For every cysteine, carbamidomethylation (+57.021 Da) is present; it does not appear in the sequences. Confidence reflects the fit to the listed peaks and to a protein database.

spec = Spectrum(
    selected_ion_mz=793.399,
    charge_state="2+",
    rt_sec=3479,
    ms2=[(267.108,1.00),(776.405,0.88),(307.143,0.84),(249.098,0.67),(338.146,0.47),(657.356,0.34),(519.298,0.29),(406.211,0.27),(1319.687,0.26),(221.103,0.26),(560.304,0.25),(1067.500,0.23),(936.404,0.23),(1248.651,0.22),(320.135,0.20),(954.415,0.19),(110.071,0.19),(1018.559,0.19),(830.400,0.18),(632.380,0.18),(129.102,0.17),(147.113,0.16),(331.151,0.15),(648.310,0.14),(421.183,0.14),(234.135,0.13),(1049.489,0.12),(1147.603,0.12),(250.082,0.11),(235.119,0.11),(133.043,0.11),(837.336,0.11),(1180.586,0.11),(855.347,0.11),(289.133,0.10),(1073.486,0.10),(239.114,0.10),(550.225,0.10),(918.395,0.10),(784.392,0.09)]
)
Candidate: EHATEGETVILVCK
Reliability: firm
Elemental formula: C67H112N18O24S | Monoisotopic mass: 1584.7818 Da | Intensity explained: 72% | Cleavages seen: 10 of 13 | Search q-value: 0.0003 | From protein: Basigin (BSG, A0AAA9SSZ2) | Location: 163-176 | Protein's organism: Bos taurus | Specificity: one end was not made by the enzyme | Residues the ladder does not order: E1-H2, G6-T8
Peak identities: Imm-H (110.07); y1-H2O+ (129.10); Imm-C(cam) (133.04); y1+ (147.11); a2+ (239.11); b2-H2O+ (249.10); b2+ (267.11); y2-H2O+ (289.13); y2+ (307.14); b3-H2O+ (320.14); b3+ (338.15); y3+ (406.21); b4-H2O+ (421.18); y4+ (519.30); b5-H2O+ (550.23); y5+ (632.38); precursor-H2O++ (784.39); b8-H2O+ (837.34); b8+ (855.35); b9-H2O+ (936.40); b9+ (954.42); y9+ (1018.56); b10-H2O+ (1049.49); b10+ (1067.50); y10+ (1147.60); b11+ (1180.59); y11+ (1248.65); y12+ (1319.69)

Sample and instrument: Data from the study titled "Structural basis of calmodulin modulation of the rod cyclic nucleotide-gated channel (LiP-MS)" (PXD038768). Species sampled: Bos taurus. Sample conditions: material: rod outer segment membranes. Digestion was done with trypsin. Fragment spectra were generated by HCD and measured on Orbitrap Exploris 480.